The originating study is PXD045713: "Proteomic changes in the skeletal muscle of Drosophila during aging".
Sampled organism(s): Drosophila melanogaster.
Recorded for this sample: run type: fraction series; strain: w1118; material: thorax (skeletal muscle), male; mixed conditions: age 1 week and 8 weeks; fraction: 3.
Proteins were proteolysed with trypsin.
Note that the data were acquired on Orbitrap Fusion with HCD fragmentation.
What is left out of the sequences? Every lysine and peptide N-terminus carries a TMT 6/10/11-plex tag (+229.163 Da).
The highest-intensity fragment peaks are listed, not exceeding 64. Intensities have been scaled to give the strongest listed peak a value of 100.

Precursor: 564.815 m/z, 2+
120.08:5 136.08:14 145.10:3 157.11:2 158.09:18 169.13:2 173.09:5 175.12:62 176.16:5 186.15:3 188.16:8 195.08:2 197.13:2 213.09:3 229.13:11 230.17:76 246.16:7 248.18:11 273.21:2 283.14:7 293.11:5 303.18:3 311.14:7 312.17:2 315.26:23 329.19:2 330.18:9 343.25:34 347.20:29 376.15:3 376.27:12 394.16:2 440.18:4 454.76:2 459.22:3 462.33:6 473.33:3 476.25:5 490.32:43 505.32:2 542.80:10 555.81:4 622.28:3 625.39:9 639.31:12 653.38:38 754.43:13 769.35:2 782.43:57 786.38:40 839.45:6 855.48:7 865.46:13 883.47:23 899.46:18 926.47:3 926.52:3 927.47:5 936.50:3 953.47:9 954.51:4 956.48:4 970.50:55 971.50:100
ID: LFYETAR [confident]
PTMs: only the fixed ones
Chemical formula: C50[13C]4H82N11[15N]O14
Share of listed intensity explained: 69%
Backbone bonds with an ion: 6 of 6
Protein: Zinc finger TRAF-type-containing protein 1 homolog (CG32486, Q9VZV5)
Protein positions: 292-298
Organism: Drosophila melanogaster
Order not shown by the fragments: none
Peak identities:
* 120.08 = immonium F
* 136.08 = immonium Y
* 145.10 = internal TA-28
* 157.11 = y1-18
* 158.09 = y1-17
* 173.09 = internal TA
* 175.12 = y1
* 229.13 = y2-17
* 230.17 = cleaved tag
* 246.16 = y2
* 283.14 = internal FY-28
* 293.11 = internal YE
* 311.14 = internal FY
* 315.26 = a1
* 329.19 = y3-18
* 330.18 = y3-17
* 343.25 = b1
* 347.20 = y3
* 376.15 = internal YET-18
* 394.16 = internal YET
* 440.18 = internal FYE
* 459.22 = y4-17
* 462.33 = a2
* 476.25 = y4
* 490.32 = b2
* 555.81 = parent-18^2
* 622.28 = y5-17
* 625.39 = a3
* 639.31 = y5
* 653.38 = b3
* 754.43 = a4
* 769.35 = y6-17
* 782.43 = b4
* 786.38 = y6
* 855.48 = a5
* 865.46 = b5-18
* 883.47 = b5
* 926.52 = a6
* 936.50 = b6-18
* 954.51 = b6